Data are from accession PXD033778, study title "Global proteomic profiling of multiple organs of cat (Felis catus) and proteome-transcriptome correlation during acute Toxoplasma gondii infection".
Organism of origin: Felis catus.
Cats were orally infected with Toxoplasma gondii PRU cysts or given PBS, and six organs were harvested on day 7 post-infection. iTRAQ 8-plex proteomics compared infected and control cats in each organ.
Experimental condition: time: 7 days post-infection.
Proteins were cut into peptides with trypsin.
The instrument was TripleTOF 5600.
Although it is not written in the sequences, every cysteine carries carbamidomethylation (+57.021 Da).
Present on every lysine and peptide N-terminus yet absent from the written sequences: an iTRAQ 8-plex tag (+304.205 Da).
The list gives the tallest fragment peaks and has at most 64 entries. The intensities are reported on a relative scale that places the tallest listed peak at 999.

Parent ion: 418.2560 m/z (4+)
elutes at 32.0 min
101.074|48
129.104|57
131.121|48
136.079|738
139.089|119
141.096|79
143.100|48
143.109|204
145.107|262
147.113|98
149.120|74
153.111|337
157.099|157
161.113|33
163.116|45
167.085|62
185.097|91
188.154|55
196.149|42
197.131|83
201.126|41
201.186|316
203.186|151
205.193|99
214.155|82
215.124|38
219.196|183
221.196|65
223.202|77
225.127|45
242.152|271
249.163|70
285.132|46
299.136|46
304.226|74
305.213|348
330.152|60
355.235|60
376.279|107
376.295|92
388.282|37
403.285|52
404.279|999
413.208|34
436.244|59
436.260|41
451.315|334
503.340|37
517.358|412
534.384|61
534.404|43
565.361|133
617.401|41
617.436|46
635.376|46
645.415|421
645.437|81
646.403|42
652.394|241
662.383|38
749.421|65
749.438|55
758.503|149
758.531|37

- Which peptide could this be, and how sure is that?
  #1 VLQLYPSNK (99%)

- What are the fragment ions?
  y1 at 451.315 | y2 at 565.361 | y3 at 652.394 | y4 at 749.438 | b1 at 404.279 | b2 at 517.358 | b3 at 645.415 | b4 at 758.503 | y3-17 at 635.376 | a1 at 376.279 | a3 at 617.436 | imm(Y) at 136.079 | cleaved tag at 305.213